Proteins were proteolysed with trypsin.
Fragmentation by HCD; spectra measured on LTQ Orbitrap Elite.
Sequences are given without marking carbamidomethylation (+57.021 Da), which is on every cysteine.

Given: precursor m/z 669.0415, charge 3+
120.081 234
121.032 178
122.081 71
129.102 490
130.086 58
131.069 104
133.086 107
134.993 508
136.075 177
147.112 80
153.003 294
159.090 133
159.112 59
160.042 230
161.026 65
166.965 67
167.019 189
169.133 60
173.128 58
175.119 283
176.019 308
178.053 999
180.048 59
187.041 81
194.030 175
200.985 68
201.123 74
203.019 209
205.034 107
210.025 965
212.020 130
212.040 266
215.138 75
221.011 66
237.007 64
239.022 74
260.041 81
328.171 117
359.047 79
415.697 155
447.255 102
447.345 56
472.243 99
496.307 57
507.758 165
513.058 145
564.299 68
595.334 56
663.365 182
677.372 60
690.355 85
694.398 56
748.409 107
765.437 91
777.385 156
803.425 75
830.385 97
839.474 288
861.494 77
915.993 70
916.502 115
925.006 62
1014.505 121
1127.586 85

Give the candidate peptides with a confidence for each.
{"NGRPYNQLALLAVYTRR": "99%"}

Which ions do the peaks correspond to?
839.474 -> y14^2+; 175.119 -> y1; 663.365 -> precursor-NH3^3+; 136.075 -> immonium Y; 507.758 -> b9^2+; 415.697 -> b7^2+; 1014.505 -> b9; 328.171 -> b3; 916.502 -> b16^2+ 13C; 748.409 -> y6-NH3; 472.243 -> b8^2+; 830.385 -> b7; 765.437 -> y6; 1127.586 -> b10; 861.494 -> y7-NH3; 915.993 -> b16^2+; 564.299 -> b10^2+; 677.372 -> y5-NH3; 496.307 -> y8^2+; 694.398 -> y5; 595.334 -> y4

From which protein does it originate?
Telomerase-binding protein EST1A (Smg6, P61406), residues 764 to 780.